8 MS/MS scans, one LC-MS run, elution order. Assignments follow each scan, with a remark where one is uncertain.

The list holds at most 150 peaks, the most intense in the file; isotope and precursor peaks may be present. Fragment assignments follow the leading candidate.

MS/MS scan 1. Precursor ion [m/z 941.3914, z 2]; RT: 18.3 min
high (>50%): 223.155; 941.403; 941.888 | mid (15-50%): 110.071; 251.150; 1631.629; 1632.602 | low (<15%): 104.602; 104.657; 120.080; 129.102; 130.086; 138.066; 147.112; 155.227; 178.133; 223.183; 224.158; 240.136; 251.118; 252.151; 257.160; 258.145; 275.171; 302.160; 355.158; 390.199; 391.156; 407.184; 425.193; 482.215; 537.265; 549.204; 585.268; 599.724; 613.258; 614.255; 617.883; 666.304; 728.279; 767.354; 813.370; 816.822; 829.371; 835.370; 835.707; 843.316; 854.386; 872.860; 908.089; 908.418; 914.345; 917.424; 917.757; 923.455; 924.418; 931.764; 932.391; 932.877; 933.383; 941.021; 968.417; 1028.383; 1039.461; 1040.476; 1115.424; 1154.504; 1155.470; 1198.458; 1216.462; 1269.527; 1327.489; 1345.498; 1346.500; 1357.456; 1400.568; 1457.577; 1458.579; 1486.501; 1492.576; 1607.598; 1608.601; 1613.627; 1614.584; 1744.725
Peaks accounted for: y1 +K at 147.112, y2 +Q at 275.171, y3 +D at 390.199, y4 +F at 537.265, y5 +E at 666.304, y6 +T at 767.354, y7 +S at 854.386, y8 +N at 968.417, y9 +A at 1039.461, y10 +D at 1154.504, y11 +D at 1269.527, y12 +M at 1400.568, y13 +G at 1457.577, y14 +C[Propionamide] at 1631.629, y15 +I at 1744.725, y15²⁺ at 872.860, b2 +HI at 251.150, b3 +C[Propionamide] at 425.193, b4 +G at 482.215, b5 +M at 613.258, b6 +D at 728.279, b7 +D at 843.316, b8 +A at 914.345, b9 +N at 1028.383, b10 +S at 1115.424, b11 +T at 1216.462, b12 +E at 1345.498, b13 +F at 1492.576, b14 +D at 1607.598, y1-H2O at 129.102, y1-NH3 at 130.086, y2-H2O at 257.160, y2-NH3 at 258.145, y14-H2O at 1613.627, y14-NH3 at 1614.584, b3-H2O at 407.184, b10-H2O²⁺ at 549.204, b11-H2O at 1198.458, b11-H2O²⁺ at 599.724, b12-H2O at 1327.489, a2 at 223.155, p-H2O²⁺ at 932.391, p-NH3²⁺ at 932.877, imm. H at 110.071, imm. F at 120.080, a2 isotope at 224.158, b2 isotope at 252.151, p-NH3²⁺ isotope at 933.383, b12 isotope at 1346.500, y13 isotope at 1458.579, b14 isotope at 1608.601
Ranked matches:
* HIC[Propionamide]GMDDANSTEFDQK: 90%
Precursor error: +0.7 ppm
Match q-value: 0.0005
Protein match: CTP synthase (pyrG, B2ULX0)

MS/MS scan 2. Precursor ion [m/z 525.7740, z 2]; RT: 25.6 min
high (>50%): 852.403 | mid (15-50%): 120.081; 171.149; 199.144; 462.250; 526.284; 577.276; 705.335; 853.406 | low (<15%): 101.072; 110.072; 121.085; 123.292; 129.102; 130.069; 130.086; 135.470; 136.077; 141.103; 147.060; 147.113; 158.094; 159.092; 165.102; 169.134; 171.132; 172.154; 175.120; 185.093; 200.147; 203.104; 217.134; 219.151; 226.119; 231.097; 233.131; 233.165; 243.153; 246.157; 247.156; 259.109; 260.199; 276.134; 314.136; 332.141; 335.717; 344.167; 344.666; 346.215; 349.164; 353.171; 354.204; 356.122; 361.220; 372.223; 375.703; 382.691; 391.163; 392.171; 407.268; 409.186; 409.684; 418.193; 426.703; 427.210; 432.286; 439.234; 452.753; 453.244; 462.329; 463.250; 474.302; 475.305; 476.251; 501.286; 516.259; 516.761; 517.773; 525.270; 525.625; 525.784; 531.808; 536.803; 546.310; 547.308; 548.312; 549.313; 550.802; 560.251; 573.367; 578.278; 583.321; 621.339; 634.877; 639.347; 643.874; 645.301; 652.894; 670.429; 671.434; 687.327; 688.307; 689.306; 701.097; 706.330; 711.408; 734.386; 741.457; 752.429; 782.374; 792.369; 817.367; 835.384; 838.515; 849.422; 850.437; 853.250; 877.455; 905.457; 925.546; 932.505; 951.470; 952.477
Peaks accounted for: y1 +R at 175.120, y2 +C[Propionamide] at 349.164, y3 +L at 462.250, y4 +D at 577.276, y5 +Q at 705.335, y5²⁺ at 353.171, y6 +F at 852.403, y6²⁺ at 426.703, y7 +V at 951.470, b2 +VV at 199.144, b3 +F at 346.215, y1-NH3 at 158.094, y2-NH3 at 332.141, y4-NH3 at 560.251, y5-H2O at 687.327, y5-NH3 at 688.307, y5-H2O²⁺ at 344.167, y6-NH3 at 835.384, y6-NH3²⁺ at 418.193, a2 at 171.149, internal-FQ at 276.134, internal-FQD at 391.163, imm. Q at 101.072, imm. F at 120.081, imm. F isotope at 121.085, a2 isotope at 172.154, b2 isotope at 200.147, y5-H2O²⁺ isotope at 344.666, y3 isotope at 463.250, y4 isotope at 578.278, y5-NH3 isotope at 689.306, y6 isotope at 853.406, y7 isotope at 952.477
Ranked matches:
* VVFQDLC[Propionamide]R: 75%

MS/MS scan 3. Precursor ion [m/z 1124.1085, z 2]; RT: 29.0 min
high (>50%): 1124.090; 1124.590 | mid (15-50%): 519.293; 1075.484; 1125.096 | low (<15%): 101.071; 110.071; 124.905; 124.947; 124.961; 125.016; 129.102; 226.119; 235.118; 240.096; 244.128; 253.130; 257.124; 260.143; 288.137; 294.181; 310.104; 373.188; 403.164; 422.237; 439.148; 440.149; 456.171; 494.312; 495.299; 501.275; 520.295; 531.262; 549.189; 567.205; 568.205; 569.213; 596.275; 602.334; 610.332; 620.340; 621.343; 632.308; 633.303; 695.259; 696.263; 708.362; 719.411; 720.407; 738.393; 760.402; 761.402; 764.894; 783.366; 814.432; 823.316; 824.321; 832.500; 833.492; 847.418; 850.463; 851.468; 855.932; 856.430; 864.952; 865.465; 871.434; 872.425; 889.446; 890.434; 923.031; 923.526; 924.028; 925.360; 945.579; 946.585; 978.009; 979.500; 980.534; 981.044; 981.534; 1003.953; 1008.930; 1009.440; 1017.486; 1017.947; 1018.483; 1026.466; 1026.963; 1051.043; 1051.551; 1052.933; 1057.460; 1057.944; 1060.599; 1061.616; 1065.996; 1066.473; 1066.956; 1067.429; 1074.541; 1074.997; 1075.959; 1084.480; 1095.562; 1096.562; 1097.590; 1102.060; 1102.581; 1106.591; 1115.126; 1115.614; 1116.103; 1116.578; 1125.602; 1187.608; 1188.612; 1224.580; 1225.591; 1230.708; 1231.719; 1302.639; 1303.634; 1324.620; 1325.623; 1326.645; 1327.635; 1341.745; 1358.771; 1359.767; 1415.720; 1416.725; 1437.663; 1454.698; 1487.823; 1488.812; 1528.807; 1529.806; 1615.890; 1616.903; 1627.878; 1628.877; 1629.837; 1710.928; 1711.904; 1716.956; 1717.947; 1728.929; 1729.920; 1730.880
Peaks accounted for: y2 +FK at 294.181, y3 +Q at 422.237, y4 +P at 519.293, y5 +T at 620.340, y6 +V at 719.411, y7 +I at 832.500, y8 +L at 945.579, y9 +D at 1060.599, y11 +GI at 1230.708, y12 +Q at 1358.771, y13 +E at 1487.823, y14 +K at 1615.890, y15 +T at 1716.956, y16²⁺ +K at 923.031, y17²⁺ +D at 980.534, b2 +C[Propionamide]I at 288.137, b3 +D at 403.164, b4 +K at 531.262, b5 +T at 632.308, b6 +K at 760.402, b7 +E at 889.446, b9 +QG at 1074.541, b10 +I at 1187.608, b11 +D at 1302.639, b12 +L at 1415.720, b12²⁺ at 708.362, b13 +I at 1528.807, b13²⁺ at 764.894, b14 +V at 1627.878, b14²⁺ at 814.432, b15 +T at 1728.929, b15²⁺ at 864.952, b18²⁺ +PQF at 1051.043, y1-H2O at 129.102, y5-H2O at 602.334, y12-NH3 at 1341.745, y15-NH3²⁺ at 850.463, b7-H2O at 871.434, b7-NH3 at 872.425, b15-H2O at 1710.928, b15-NH3 at 1711.904, a2 at 260.143, internal-PQ at 226.119, internal-DK at 244.128, internal-PQF at 373.188, imm. Q at 101.071, y4 isotope at 520.295, y5 isotope at 621.343, b6 isotope at 761.402, y16²⁺ isotope at 923.526, y16²⁺ 2nd isotope at 924.028, y8 isotope at 946.585, y17²⁺ isotope at 981.044, b18²⁺ isotope at 1051.551, b10 isotope at 1188.612, y11 isotope at 1231.719, b11 isotope at 1303.634, y12 isotope at 1359.767, b12 isotope at 1416.725, b13 isotope at 1529.806, y14 isotope at 1616.903, b14 isotope at 1628.877, y15 isotope at 1717.947, b15 isotope at 1729.920
Ranked matches:
* C[Propionamide]IDKTKEQGIDLIVTPQFK: 75%

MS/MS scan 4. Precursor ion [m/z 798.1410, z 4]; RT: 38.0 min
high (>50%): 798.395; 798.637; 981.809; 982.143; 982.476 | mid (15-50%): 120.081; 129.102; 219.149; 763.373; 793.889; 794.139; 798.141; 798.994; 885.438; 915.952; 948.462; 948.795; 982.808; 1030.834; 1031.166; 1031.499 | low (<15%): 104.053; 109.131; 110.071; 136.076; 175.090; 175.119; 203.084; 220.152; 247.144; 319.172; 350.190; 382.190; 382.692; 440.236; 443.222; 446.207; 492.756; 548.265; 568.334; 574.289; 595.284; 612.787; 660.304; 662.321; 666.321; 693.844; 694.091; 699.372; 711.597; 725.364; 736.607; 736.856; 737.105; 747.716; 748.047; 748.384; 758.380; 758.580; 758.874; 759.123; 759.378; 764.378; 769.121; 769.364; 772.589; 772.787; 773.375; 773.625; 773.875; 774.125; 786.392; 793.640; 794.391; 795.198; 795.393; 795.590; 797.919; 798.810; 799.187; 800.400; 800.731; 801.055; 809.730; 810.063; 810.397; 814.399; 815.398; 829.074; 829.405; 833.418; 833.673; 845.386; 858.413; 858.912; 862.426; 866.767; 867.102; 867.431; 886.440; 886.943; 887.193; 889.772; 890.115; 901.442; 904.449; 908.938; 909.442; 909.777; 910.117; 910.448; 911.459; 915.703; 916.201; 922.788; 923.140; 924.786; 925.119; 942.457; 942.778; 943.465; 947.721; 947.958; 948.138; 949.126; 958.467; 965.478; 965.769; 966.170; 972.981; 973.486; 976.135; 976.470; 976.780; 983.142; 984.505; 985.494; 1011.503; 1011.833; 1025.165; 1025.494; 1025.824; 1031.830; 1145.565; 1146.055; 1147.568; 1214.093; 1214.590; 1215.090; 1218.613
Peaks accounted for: y1 +R at 175.119, y3 +GS at 319.172, y5 +FE at 595.284, y6 +A at 666.321, y7 +P at 763.373, y7²⁺ at 382.190, y19³⁺ at 747.716, y21³⁺ +ED at 829.074, y22³⁺ +L at 866.767, y25³⁺ +TDE at 981.809, y25⁴⁺ at 736.607, y26³⁺ +F at 1030.834, y26⁴⁺ at 773.375, b2 +VF at 247.144, b19²⁺ at 1145.565, b20²⁺ +H at 1214.093, b20³⁺ at 809.730, a2 at 219.149, p-H2O⁴⁺ at 793.640, p-NH3⁴⁺ at 793.889, p⁴⁺ at 798.141, imm. H at 110.071, imm. F at 120.081, a2 isotope at 220.152, y7²⁺ isotope at 382.692, y25⁴⁺ isotope at 736.856, y25⁴⁺ 2nd isotope at 737.105, y19³⁺ isotope at 748.047, y19³⁺ 2nd isotope at 748.384, y7 isotope at 764.378, y26⁴⁺ isotope at 773.625, y26⁴⁺ 2nd isotope at 773.875, y26⁴⁺ 3rd isotope at 774.125, p-NH3⁴⁺ isotope at 794.139, p-NH3⁴⁺ 2nd isotope at 794.391, p⁴⁺ isotope at 798.395, b20³⁺ isotope at 810.063, b20³⁺ 2nd isotope at 810.397, y21³⁺ isotope at 829.405, y22³⁺ isotope at 867.102, y22³⁺ 2nd isotope at 867.431, y25³⁺ isotope at 982.143, y25³⁺ 2nd isotope at 982.476, y25³⁺ 3rd isotope at 982.808, y26³⁺ isotope at 1031.166, y26³⁺ 2nd isotope at 1031.499, y26³⁺ 3rd isotope at 1031.830, b20²⁺ isotope at 1214.590, b20²⁺ 2nd isotope at 1215.090
Ranked matches:
* VFTDELEDLARTQIRDVC[Propionamide]NHPAFEGSR: 25%

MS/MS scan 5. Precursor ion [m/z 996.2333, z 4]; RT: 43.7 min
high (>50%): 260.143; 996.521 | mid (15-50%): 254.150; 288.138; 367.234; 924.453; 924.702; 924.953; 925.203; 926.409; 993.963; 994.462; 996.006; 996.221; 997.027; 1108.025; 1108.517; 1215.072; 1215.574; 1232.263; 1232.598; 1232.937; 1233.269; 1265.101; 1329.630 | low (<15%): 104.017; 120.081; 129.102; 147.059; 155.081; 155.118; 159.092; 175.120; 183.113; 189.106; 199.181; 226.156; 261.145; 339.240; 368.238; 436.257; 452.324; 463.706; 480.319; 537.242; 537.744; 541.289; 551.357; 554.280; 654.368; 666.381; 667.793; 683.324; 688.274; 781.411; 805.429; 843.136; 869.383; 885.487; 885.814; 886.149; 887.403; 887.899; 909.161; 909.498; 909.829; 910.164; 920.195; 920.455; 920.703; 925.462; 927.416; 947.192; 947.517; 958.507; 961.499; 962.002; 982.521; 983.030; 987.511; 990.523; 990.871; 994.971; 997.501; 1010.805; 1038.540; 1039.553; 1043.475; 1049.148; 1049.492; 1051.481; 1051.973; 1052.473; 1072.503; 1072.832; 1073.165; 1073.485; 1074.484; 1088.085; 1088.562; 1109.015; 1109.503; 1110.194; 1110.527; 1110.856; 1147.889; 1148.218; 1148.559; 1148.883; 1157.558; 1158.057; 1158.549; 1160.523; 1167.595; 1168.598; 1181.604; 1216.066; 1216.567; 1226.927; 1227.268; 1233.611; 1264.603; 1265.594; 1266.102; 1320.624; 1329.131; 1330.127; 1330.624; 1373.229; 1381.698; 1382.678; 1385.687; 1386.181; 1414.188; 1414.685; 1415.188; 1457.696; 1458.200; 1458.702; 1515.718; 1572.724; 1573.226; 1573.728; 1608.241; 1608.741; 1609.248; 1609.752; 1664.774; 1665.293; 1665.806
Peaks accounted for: y1 +R at 175.120, y5 at 554.280, y6 +E at 683.324, y8 +GE at 869.383, y9 +G at 926.409, y9²⁺ at 463.706, y10 +F at 1073.485, y10²⁺ at 537.242, y11 +S at 1160.523, y13²⁺ +SS at 667.793, y17²⁺ at 887.403, y19²⁺ +GR at 993.963, y20²⁺ +D at 1051.481, y21²⁺ +L at 1108.025, y22²⁺ +V at 1157.558, y23²⁺ +D at 1215.072, y24²⁺ +V at 1264.603, y25²⁺ +E at 1329.131, y26²⁺ +L at 1385.687, y27²⁺ +G at 1414.188, y28²⁺ +S at 1457.696, y30²⁺ +DD at 1572.724, y31²⁺ +A at 1608.241, y31³⁺ at 1072.503, y32²⁺ +L at 1664.774, y32³⁺ at 1110.194, y33³⁺ +L at 1147.889, y36³⁺ +PGV at 1232.263, y36⁴⁺ at 924.453, b2 +C[Propionamide]I at 288.138, b5 +PGV at 541.289, b6 +L at 654.368, y25-NH3²⁺ at 1320.624, a1 at 147.059, a2 at 260.143, internal-PG at 155.081, internal-PGV at 254.150, internal-IPGV at 367.234, internal-PGVLL at 480.319, internal-PGVLLA at 551.357, imm. F at 120.081, imm. W at 159.092, a2 isotope at 261.145, internal-IPGV isotope at 368.238, y10²⁺ isotope at 537.744, y17²⁺ isotope at 887.899, y36⁴⁺ isotope at 924.702, y36⁴⁺ 2nd isotope at 924.953, y36⁴⁺ 3rd isotope at 925.203, y9 isotope at 927.416, y19²⁺ isotope at 994.462, y19²⁺ 2nd isotope at 994.971, y31³⁺ isotope at 1072.832, y31³⁺ 2nd isotope at 1073.165, y10 isotope at 1074.484, y32³⁺ isotope at 1110.527, y32³⁺ 2nd isotope at 1110.856, y33³⁺ isotope at 1148.218, y33³⁺ 2nd isotope at 1148.559, y22²⁺ isotope at 1158.057, y22²⁺ 2nd isotope at 1158.549, y23²⁺ isotope at 1215.574, y23²⁺ 2nd isotope at 1216.066, y23²⁺ 3rd isotope at 1216.567, y36³⁺ isotope at 1232.598, y36³⁺ 2nd isotope at 1232.937, y36³⁺ 3rd isotope at 1233.269, y24²⁺ isotope at 1265.101, y24²⁺ 2nd isotope at 1265.594, y24²⁺ 3rd isotope at 1266.102, y25²⁺ isotope at 1329.630, y25²⁺ 2nd isotope at 1330.127, y25²⁺ 3rd isotope at 1330.624, y26²⁺ isotope at 1386.181, y27²⁺ isotope at 1414.685, y27²⁺ 2nd isotope at 1415.188, y28²⁺ isotope at 1458.200, y28²⁺ 2nd isotope at 1458.702, y30²⁺ isotope at 1573.226, y30²⁺ 2nd isotope at 1573.728, y31²⁺ isotope at 1608.741, y31²⁺ 2nd isotope at 1609.248, y31²⁺ 3rd isotope at 1609.752
Ranked matches:
* C[Propionamide]IPGVLLADDSGLEVDVLDGRPGVWSSSFGGEEGNHAR: 70%

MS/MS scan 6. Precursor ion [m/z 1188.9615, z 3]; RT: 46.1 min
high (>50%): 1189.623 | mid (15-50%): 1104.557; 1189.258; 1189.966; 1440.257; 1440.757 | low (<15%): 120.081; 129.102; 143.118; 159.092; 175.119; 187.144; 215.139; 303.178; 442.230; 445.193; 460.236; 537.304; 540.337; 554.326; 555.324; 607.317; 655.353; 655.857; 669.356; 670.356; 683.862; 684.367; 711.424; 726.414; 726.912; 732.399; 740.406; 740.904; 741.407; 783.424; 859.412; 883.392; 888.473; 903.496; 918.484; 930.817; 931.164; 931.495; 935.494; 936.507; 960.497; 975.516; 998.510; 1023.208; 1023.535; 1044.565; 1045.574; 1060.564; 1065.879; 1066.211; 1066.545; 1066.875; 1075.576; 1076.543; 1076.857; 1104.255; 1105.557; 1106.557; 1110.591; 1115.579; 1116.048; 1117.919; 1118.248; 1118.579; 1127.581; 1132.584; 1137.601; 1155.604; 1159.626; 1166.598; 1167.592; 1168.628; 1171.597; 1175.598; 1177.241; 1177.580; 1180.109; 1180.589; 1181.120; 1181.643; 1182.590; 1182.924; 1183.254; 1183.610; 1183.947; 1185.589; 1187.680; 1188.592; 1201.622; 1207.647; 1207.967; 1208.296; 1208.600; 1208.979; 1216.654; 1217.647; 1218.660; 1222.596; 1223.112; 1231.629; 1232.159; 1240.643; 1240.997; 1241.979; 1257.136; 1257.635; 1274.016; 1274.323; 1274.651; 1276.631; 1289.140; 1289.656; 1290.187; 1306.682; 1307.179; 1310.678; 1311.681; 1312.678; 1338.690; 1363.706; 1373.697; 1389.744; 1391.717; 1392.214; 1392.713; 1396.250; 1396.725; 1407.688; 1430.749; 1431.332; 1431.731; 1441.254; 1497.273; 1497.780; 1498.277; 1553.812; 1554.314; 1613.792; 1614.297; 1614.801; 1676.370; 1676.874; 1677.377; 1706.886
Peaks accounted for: none
Ranked matches: unknown

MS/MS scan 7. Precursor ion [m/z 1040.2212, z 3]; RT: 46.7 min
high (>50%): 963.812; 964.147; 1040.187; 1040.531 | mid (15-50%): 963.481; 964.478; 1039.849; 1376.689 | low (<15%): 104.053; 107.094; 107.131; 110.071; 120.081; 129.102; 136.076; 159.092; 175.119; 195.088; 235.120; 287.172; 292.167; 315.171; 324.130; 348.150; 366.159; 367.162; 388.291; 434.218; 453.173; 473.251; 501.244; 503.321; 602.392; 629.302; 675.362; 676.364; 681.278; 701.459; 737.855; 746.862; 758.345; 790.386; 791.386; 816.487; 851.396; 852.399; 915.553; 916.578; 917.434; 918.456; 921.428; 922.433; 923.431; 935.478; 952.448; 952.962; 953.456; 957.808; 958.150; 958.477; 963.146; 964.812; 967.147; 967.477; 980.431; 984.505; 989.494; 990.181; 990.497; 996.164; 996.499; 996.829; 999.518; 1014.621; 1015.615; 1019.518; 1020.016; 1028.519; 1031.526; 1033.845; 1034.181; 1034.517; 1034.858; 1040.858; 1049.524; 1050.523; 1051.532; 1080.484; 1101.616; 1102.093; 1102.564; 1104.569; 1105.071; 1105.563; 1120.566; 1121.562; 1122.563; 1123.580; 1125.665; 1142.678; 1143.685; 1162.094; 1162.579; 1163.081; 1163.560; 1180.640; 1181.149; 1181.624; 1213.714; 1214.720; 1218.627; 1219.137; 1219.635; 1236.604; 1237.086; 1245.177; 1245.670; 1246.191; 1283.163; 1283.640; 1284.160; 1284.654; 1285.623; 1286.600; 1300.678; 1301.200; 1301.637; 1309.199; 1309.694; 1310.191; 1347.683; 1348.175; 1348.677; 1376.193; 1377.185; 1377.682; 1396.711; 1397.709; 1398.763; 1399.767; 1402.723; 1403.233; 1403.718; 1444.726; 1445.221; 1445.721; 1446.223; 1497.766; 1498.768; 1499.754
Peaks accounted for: y3 +KLK at 388.291, y4 +D at 503.321, y5 +V at 602.392, y6 +V at 701.459, y7 +D at 816.487, y8 +V at 915.553, y9 +V at 1014.621, y10 +Q at 1142.678, y11 +A at 1213.714, y21²⁺ at 1101.616, y23²⁺ +SA at 1180.640, y24²⁺ +E at 1245.177, y25²⁺ +Q at 1309.199, b4 at 315.171, b5 +W at 501.244, b6 +Q at 629.302, b7 +E at 758.345, b18²⁺ at 917.434, b19²⁺ +A at 952.962, y1-H2O at 129.102, y10-NH3 at 1125.665, y25-NH3²⁺ at 1300.678, a4 at 287.172, a5 at 473.251, imm. F at 120.081, imm. W at 159.092, b19²⁺ isotope at 953.456, y10 isotope at 1143.685, y23²⁺ isotope at 1181.149, y11 isotope at 1214.720, y24²⁺ isotope at 1245.670, y25²⁺ isotope at 1309.694, y25²⁺ 2nd isotope at 1310.191
Ranked matches:
* GSGLWQESAGDKSVFGLNAAQVVDVVDKLK via the M+1 peak: 90%
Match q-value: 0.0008
Protein match: Biosynthetic arginine decarboxylase (speA, B2UM33)

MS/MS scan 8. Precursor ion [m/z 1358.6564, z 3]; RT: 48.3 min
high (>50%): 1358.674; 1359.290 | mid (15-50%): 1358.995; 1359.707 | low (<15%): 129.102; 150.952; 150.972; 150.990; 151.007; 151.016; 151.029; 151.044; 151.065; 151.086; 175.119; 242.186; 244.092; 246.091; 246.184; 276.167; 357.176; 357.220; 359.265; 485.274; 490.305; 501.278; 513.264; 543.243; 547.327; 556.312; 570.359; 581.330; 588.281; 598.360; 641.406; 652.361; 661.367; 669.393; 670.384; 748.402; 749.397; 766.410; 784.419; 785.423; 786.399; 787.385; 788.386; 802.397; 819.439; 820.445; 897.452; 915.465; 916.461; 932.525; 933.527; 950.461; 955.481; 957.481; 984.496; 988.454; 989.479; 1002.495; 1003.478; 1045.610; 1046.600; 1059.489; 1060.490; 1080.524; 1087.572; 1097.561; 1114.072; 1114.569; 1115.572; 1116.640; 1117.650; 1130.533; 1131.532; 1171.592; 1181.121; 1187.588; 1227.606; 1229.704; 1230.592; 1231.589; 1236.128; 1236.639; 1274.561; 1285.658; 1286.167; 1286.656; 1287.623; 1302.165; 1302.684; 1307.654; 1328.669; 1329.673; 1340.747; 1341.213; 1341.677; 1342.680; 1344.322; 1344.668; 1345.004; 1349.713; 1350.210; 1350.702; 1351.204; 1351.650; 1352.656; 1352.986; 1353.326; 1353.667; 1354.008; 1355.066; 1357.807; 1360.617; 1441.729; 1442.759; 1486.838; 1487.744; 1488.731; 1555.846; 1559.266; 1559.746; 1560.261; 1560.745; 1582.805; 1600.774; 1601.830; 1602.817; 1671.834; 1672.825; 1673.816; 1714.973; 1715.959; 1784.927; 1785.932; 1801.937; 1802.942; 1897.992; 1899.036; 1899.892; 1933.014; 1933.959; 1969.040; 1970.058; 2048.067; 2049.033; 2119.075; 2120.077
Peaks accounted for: none
Ranked matches: no reliable match

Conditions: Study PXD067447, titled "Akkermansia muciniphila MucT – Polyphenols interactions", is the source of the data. Taxonomy: Akkermansia muciniphila ATCC BAA-835. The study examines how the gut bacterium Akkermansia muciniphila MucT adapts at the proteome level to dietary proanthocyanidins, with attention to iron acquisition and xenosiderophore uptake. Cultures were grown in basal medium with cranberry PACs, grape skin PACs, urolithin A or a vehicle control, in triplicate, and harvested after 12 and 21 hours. Sample conditions: strain: MucT (ATCC BAA-835); material: cells; medium: basal medium; treatment: vehicle control; time: 12 h. The digesting enzyme was trypsin. Instrument and fragmentation method: Orbitrap Exploris 480, HCD.